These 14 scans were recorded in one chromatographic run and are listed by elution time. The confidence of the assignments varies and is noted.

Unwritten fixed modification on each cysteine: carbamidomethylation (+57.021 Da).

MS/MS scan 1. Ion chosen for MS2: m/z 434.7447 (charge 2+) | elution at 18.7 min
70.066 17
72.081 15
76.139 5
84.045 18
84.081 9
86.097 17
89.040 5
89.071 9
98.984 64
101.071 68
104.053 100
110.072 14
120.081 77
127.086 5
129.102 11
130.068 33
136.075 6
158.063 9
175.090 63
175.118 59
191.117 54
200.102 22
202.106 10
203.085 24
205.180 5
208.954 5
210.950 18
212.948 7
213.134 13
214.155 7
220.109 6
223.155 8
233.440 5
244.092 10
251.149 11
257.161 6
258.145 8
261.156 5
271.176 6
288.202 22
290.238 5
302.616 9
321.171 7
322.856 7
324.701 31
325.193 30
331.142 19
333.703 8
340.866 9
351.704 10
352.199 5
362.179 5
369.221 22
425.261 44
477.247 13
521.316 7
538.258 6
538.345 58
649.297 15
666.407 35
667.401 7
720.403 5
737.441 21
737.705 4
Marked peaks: 175.12: y1+, 288.20: y2+, 425.26: y3+, 538.35: y4+, 666.41: y5+, 333.70: y5++, 737.44: y6+, 369.22: y6++, 203.09: b2+, 331.14: b3+, 271.18: y2-NH3+, 521.32: y4-NH3+, 325.19: y5-NH3++, 175.09: a2+, 200.10: int. AQ, 223.16: int. LH-CO, 251.15: int. LH, 84.05: immonium Q-NH3, 86.10: immonium L/I, 101.07: immonium Q, 104.05: immonium M, 110.07: immonium H
Candidates, best first:
1) MAQLHLR (99%)
Protein's organism: Aspergillus brasiliensis
Precursor neutral mass: 867.475 Da

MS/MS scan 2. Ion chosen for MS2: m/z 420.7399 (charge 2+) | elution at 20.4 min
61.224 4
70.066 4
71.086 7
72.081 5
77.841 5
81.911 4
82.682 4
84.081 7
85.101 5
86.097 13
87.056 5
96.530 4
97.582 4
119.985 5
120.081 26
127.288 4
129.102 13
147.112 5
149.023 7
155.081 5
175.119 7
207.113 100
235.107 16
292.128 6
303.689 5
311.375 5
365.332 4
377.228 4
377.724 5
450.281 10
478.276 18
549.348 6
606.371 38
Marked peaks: 147.11: y1+, 450.28: y3+, 549.35: y4+, 606.37: y5+, 303.69: y5++, 235.11: b2+, 292.13: b3+, 129.10: y1-H2O+, 207.11: a2+, 72.08: immonium V, 84.08: immonium K-NH3, 120.08: immonium F
Candidates, best first:
1) SFGVFRK (98%)
Protein's organism: Aspergillus brasiliensis
Precursor neutral mass: 839.465 Da

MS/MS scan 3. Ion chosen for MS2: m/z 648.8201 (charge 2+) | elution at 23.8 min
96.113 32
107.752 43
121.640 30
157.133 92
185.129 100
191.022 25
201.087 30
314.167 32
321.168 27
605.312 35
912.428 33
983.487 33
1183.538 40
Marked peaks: 605.31: y5+, 912.43: y8+, 983.49: y9+, 1183.54: y11+, 185.13: b2+, 314.17: b3+, 157.13: a2+, 201.09: int. AE
Candidates, best first:
1) IAEAGSYTVEEK (90%)
Protein's organism: Aspergillus brasiliensis
Precursor neutral mass: 1295.626 Da

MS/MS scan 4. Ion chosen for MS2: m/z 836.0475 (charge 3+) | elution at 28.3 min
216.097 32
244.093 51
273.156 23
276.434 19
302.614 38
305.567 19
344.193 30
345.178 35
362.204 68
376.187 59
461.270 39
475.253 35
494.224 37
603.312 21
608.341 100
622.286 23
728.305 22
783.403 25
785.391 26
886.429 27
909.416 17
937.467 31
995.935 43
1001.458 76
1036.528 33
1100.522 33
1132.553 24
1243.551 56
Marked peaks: 494.22: y4+, 785.39: y6+, 886.43: y7+, 1001.46: y8+, 1100.52: y9+, 995.94: y17++, 244.09: b2+, 783.40: b8+, 1243.55: b12+, 622.29: b12++, 937.47: y8-CH4SO+, 1036.53: y9-CH4SO+, 216.10: a2+, 273.16: int. SGK
Candidates, best first:
1) NESGKPAVEDTDYVDTYKAM(+15.99)EK (90%)
Protein's organism: Aspergillus brasiliensis
Precursor neutral mass: 2505.121 Da

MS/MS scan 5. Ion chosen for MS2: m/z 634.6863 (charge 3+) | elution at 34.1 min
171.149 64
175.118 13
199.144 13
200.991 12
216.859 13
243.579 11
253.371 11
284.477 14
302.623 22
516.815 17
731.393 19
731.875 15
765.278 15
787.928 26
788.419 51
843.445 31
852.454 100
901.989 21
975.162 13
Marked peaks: 516.82: y8++, 731.39: y12++, 787.93: y13++, 852.45: y14++, 901.99: y15++, 199.14: b2+, 843.45: y14-H2O++, 731.88: b13-NH3++, 171.15: a2+
Candidates, best first:
1) VVEIENADSIRRPYIK (90%)
Protein's organism: Aspergillus brasiliensis
Precursor neutral mass: 1901.037 Da

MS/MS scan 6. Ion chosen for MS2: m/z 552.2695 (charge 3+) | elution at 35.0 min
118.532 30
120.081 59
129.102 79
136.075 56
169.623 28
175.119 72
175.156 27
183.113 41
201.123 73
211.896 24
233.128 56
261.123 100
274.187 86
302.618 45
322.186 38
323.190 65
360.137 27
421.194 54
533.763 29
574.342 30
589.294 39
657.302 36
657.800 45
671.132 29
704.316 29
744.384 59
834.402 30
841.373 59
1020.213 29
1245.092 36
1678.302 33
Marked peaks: 175.12: y1+, 274.19: y2+, 589.29: y5+, 704.32: y6+, 841.37: y7+, 421.19: y7++, 657.30: y11++, 201.12: a2+, 360.14: int. TEE, 657.80: y11++ 13C
Candidates, best first:
1) EVITEEIHDEGEVR (90%)
Protein's organism: Aspergillus brasiliensis
Precursor neutral mass: 1653.787 Da

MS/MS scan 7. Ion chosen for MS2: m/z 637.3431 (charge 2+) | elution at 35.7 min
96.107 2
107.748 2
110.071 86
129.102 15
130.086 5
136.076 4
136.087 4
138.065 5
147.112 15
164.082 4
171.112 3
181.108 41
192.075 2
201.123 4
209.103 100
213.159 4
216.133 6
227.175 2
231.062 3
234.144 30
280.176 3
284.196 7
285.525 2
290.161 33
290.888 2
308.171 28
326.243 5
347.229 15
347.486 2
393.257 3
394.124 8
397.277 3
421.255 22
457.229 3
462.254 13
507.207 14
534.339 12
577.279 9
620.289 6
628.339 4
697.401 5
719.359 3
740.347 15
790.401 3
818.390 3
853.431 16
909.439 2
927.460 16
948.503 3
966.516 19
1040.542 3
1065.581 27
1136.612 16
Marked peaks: 147.11: y1+, 234.14: y2+, 347.23: y3+, 462.25: y4+, 577.28: y5+, 740.35: y6+, 853.43: y7+, 966.52: y8+, 1065.58: y9+, 1136.61: y10+, 209.10: b2+, 308.17: b3+, 421.26: b4+, 534.34: b5+, 697.40: b6+, 927.46: b8+, 1040.54: b9+, 129.10: y1-H2O+, 130.09: y1-NH3+, 216.13: y2-H2O+, 948.50: y8-H2O+, 290.16: b3-H2O+, 909.44: b8-H2O+, 181.11: a2+, 280.18: a3+, 393.26: a4+, 628.34: parent-H2O++, 171.11: int. AV, 201.12: int. LS, 213.16: int. VI, 227.18: int. II, 231.06: int. DD, 284.20: int. AVI, 326.24: int. VII, 394.12: int. YDD, 397.28: int. AVII, 507.21: int. IYDD, 110.07: immonium H, 136.08: immonium Y
Candidates, best first:
1) HAVIIYDDLSK (99%)
Protein's organism: Aspergillus brasiliensis
Precursor neutral mass: 1272.672 Da

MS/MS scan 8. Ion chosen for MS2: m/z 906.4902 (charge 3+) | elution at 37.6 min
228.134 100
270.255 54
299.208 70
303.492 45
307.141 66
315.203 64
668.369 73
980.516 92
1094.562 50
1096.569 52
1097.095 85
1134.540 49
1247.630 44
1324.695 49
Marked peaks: 315.20: y3+, 668.37: y6+, 980.52: y9+, 1094.56: y10+, 1096.57: y21++, 228.13: b3+
Candidates, best first:
1) AVGVQATENGGVVVITKNPNTPQQPAK (60%)
2) none of these (40%)
Precursor neutral mass: 2716.449 Da

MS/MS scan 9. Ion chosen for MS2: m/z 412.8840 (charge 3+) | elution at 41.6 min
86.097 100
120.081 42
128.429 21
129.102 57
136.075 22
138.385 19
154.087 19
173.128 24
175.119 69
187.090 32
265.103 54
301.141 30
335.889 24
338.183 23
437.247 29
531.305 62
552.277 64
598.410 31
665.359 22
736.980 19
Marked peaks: 175.12: y1+, 338.18: y2+, 437.25: y3+, 552.28: y4+, 665.36: y5+, 86.10: immonium L/I, 136.08: immonium Y
Candidates, best first:
1) KWDAALDVYR (99%)
Protein's organism: Aspergillus brasiliensis
Precursor neutral mass: 1235.630 Da

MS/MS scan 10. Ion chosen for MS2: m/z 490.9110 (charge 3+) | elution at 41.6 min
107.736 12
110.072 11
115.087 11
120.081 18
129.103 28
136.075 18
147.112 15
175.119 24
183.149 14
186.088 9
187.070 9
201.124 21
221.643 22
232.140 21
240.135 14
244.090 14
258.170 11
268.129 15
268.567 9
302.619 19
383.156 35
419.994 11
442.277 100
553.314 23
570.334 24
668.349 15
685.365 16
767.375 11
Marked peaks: 175.12: y1+, 232.14: y2+, 442.28: y4+, 221.64: y4++, 570.33: y5+, 685.37: y6+, 187.07: b2+, 553.31: y5-NH3+, 268.13: b3-H2O+, 383.16: b4-H2O+, 186.09: int. GQ, 201.12: int. LS
Candidates, best first:
1) EGVDLSGQDQPLGR (90%)
Protein's organism: Aspergillus brasiliensis
Precursor neutral mass: 1469.711 Da

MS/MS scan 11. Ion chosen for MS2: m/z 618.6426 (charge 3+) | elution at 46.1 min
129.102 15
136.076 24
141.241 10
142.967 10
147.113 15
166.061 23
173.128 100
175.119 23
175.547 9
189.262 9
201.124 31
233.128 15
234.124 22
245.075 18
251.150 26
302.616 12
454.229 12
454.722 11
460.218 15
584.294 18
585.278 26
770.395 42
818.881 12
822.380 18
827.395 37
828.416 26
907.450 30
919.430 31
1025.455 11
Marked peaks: 175.12: y1+, 770.40: y7+, 907.45: y8+, 454.23: y8++, 584.29: y10++, 827.40: y14++, 201.12: b2+, 818.88: y14-NH3++, 173.13: a2+, 245.08: int. DE, 251.15: int. LH
Candidates, best first:
1) TVELDEFLHGTATQHR (90%)
Protein's organism: Aspergillus brasiliensis
Precursor neutral mass: 1852.906 Da

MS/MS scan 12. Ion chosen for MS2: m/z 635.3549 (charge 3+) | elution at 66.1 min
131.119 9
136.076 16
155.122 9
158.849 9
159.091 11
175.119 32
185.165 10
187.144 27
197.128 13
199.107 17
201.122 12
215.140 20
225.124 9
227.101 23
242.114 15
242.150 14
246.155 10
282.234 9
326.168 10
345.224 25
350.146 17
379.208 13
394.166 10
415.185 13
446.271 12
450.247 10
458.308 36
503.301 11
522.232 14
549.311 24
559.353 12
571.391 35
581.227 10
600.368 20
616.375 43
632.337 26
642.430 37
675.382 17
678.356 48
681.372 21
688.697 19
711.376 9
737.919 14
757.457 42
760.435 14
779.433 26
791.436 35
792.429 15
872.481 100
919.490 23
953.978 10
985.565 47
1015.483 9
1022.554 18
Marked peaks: 175.12: y1+, 246.16: y2+, 345.22: y3+, 458.31: y4+, 571.39: y5+, 642.43: y6+, 757.46: y7+, 872.48: y8+, 985.57: y9+, 242.15: b2+, 379.21: b3+, 450.25: b4+, 549.31: b5+, 678.36: b6+, 791.44: b7+, 919.49: b8+, 225.12: b2-NH3+
Candidates, best first:
1) LQHAVELQIDDALLVAR (90%)
Protein's organism: Aspergillus brasiliensis
Precursor neutral mass: 1903.043 Da

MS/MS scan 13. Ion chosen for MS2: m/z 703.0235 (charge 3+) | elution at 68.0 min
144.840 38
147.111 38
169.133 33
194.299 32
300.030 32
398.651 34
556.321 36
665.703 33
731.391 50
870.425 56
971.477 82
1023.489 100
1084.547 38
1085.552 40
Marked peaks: 147.11: y1+, 731.39: y7+, 1023.49: y9+, 870.43: b8+, 971.48: b9+, 1084.55: b10+, 1085.55: b10+ 13C
Candidates, best first:
1) IEALRGDDTIYEDLGLDAK (90%)
Protein's organism: Aspergillus brasiliensis
Precursor neutral mass: 2106.049 Da

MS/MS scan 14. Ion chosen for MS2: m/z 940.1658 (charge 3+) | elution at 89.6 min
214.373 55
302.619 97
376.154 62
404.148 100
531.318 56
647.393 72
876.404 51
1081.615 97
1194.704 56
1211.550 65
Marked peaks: 531.32: y5+, 876.40: y8+, 1211.55: y11+, 1081.62: b9+, 1194.70: b10+, 647.39: b11++
Candidates, best first:
1) KEQLVQIIEIVATAASTFDDDGISVR (60%)
2) none of these (40%)
Precursor neutral mass: 2817.476 Da

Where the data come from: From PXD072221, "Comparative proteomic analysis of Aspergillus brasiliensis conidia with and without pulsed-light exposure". The sample was sourced from Aspergillus brasiliensis CBS 101740. Proteolytic enzyme: trypsin. The spectra were recorded on Q Exactive HF.